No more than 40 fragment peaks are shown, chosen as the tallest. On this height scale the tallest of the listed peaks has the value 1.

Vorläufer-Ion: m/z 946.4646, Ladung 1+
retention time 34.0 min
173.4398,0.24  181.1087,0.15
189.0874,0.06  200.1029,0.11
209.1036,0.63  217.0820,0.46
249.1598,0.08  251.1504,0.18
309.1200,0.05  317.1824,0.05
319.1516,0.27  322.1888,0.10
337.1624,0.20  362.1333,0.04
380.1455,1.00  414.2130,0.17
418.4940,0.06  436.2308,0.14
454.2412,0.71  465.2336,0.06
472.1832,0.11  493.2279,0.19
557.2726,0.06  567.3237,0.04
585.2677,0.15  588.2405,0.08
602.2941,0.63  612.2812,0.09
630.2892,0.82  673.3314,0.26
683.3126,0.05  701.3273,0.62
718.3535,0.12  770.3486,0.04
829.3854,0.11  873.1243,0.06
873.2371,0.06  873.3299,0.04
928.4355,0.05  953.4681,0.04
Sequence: SEYIHAQV
Estimated probability: 0.99
Close rivals: -
Mods: none; Calculated mass: 945.4556 Da; Error: +1.8 ppm; Bonds covered: 6 of 7; Order not fixed by the main ion series: S1-E2
What each peak is: 380.15 is b3, 630.29 is b5, 454.24 is y4, 209.10 is int. HA, 602.29 is a5, 701.33 is b6, 217.08 is b2, 673.33 is a6, 337.16 is int. HAQ, 493.23 is b4, 251.15 is int. IH, 414.21 is int. YIH, 181.11 is int. HA-CO, 436.23 is y4-H2O, 829.39 is b7, 200.10 is int. AQ, 322.19 is int. IHA, 612.28 is b5-H2O, 465.23 is a4, 189.09 is a2, 683.31 is b6-H2O, 317.18 is y3, 567.32 is y5

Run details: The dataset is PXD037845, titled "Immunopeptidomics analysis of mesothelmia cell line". Species: Homo sapiens. Was there a digestion step? No, the peptides were measured without protease treatment. Acquisition instrument: Orbitrap Fusion.